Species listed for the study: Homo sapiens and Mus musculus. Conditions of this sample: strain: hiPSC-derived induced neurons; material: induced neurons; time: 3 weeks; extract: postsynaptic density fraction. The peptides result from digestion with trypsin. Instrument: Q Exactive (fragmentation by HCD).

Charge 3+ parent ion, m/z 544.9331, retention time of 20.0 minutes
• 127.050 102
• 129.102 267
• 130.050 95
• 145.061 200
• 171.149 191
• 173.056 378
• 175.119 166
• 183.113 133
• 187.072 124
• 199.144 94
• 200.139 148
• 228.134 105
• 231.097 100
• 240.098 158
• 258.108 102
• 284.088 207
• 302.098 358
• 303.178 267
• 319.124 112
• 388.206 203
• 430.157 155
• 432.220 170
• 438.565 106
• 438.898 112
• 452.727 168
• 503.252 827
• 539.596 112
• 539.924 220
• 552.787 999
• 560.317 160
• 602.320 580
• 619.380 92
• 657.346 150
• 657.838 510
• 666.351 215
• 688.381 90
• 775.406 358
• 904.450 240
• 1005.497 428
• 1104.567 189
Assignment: N[Deamidated]GEQVVTESQKEQR - very high, 98%
Elemental formula: C65H109N21O28
Precursor mass error: +1.5 ppm
Intensity explained: 86%
Cleavages seen: 12 of 13
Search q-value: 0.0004
Protein match: Isoform 2 of Peripherin (PRPH, P41219-2)
Position in protein: 447-460
Protein's organism: Homo sapiens
Neutral mass: 1631.777 Da
Ion assignments:
175.119	y1
303.178	y2
432.220	y3
560.317	y4
688.381	y5
775.406	y6
388.206	y6 2+
904.450	y7
452.727	y7 2+
1005.497	y8
503.252	y8 2+
1104.567	y9
552.787	y9 2+
602.320	y10 2+
666.351	y11 2+
173.056	b2
302.098	b3
430.157	b4
657.346	y11-H2O 2+
657.838	y11-NH3 2+
284.088	b3-H2O
145.061	a2
171.149	int(VV-CO)
187.072	int(GE)
199.144	int(VV)
200.139	int(QV-CO)
228.134	int(QV)
231.097	int(TE)
240.098	int(EQ-H2O)
258.108	int(EQ)